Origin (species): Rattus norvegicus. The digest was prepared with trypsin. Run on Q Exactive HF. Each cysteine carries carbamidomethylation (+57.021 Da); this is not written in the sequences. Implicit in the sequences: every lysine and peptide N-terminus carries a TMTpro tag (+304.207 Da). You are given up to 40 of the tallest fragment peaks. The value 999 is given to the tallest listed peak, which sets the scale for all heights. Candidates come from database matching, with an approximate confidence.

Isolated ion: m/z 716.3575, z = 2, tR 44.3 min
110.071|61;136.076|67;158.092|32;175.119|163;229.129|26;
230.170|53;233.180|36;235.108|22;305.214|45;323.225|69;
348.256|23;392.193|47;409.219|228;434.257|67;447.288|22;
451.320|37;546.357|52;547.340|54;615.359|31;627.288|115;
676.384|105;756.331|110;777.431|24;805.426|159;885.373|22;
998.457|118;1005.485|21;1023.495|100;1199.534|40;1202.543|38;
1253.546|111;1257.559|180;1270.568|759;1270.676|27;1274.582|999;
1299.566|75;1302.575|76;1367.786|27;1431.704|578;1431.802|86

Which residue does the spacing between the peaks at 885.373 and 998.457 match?
gap=113.084; residue=leucine or isoleucine (L/I); residue mass=113.084

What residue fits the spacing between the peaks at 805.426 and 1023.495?
Delta = 218.069; match: tryptophan (W) with dioxidation (residue mass 218.069).

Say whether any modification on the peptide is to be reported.
Yes, record dioxidation on W5.

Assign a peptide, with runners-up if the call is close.
ELEEW[+31.9898]YAR (prob. 90%)

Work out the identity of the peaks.
136.076  imm(Y)
158.092  y(1)-NH3
175.119  y(1)
229.129  y(2)-NH3
305.214  intact tag
392.193  y(3)-NH3
409.219  y(3)
434.257  b(1)
547.340  b(2)
627.288  y(4)
676.384  b(3)
756.331  y(5)
777.431  a(4)
805.426  b(4)
885.373  y(6)
998.457  y(7)
1005.485  b(5)-H2O
1023.495  b(5)
1431.704  precursor

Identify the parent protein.
Clathrin light chain A (Clta, P08081), residues 142 to 149.

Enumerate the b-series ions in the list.
b1, b2, b3, b4 and b5.

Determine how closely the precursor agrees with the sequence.
The calculated value is m/z 716.3574, and the resulting error is +0.1 ppm.